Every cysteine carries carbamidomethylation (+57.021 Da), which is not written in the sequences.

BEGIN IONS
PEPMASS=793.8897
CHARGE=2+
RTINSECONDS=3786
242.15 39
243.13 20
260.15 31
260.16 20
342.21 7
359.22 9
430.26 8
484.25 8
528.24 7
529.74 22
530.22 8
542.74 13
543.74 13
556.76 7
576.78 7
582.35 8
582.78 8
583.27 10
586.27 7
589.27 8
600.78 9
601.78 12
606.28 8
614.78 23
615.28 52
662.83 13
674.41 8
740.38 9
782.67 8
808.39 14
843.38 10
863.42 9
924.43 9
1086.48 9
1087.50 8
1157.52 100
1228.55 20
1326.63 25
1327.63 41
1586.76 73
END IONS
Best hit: GSNLHDLADYAAVQI
Chance of being right: 0.85
Close rivals: none
Calculated monoisotopic mass: 1585.7736 Da | Matched intensity: 51% | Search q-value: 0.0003 | Order not fixed by the main ion series: G1-A8, D9-Y10, Q14-I15
Peak identities: 260.16 -> y2+, 430.26 -> y4+, 808.39 -> b8+, 1086.48 -> b10+, 543.74 -> b10++, 1157.52 -> b11+, 1228.55 -> b12+, 614.78 -> b12++, 1327.63 -> b13+, 242.15 -> y2-H2O+, 342.21 -> y3-NH3+, 1586.76 -> p+

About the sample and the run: Digestion: trypsin.